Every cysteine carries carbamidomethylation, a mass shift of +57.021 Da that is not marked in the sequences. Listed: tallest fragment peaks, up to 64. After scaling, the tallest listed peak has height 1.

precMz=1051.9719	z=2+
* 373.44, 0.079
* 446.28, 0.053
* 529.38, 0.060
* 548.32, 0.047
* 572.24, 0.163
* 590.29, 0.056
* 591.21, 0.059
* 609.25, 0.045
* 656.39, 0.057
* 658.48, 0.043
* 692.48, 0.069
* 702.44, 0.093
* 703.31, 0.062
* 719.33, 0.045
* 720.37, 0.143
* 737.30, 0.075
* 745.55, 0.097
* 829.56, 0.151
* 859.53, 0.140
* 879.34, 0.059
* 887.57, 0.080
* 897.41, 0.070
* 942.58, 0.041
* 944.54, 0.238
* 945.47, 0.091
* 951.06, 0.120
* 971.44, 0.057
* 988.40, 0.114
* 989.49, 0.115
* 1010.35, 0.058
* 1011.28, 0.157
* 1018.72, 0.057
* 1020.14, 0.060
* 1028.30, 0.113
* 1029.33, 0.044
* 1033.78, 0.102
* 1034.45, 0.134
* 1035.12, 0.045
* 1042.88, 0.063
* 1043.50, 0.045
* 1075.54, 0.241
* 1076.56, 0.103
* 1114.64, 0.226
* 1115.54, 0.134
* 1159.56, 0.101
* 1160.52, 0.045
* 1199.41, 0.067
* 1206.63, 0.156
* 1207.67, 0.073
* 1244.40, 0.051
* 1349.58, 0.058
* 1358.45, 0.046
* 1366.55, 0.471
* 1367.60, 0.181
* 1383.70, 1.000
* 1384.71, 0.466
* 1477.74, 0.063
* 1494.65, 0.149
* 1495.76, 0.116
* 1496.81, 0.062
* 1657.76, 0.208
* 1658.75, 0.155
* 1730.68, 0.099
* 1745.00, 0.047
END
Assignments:
y12: 1366.55
y10: 1075.54
y14: 1657.76
y12 M+1: 1367.60
b9-NH3: 1011.28
y11: 1206.63
y14 M+1: 1658.75
y14 2+: 829.56
y13: 1494.65
b7-NH3: 720.37
y8: 859.53
y17 2+: 951.06
y13 M+1: 1495.76
y9: 988.40
b9: 1028.30
y10 M+1: 1076.56
b16: 1730.68
y7: 745.55
y3: 373.44
b7: 737.30
y11 M+1: 1207.67
b8: 897.41
y13-NH3: 1477.74
precursor-H2O 2+: 1042.88
y5: 529.38
b8-H2O: 879.34
b6-H2O: 591.21
y12-NH3: 1349.58
b9-H2O: 1010.35
y9-NH3: 971.44
b5: 446.28
b11: 1244.40
b12: 1358.45
b6: 609.25
b7-H2O: 719.33
b9 M+1: 1029.33
y6: 658.48
Plausible peptides:
#1 SDSGVYQCMSENSEGVLLK 99%
Mods: only the fixed ones
Intensity explained: 52%
Bonds covered: 12 of 18
Observed mass: 2101.929 Da
Stretches of unproven order: S1-D2, S3-V5, G15-V16, L17-K19

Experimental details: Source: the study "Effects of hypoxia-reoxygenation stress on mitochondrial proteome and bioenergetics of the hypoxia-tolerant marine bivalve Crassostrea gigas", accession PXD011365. Material from Magallana gigas was analysed. The sample: material: gill mitochondria; extract: phosphoprotein-enriched mitochondrial proteins. The peptides result from digestion with trypsin. The fragment scans are low resolution (about ±0.5 m/z).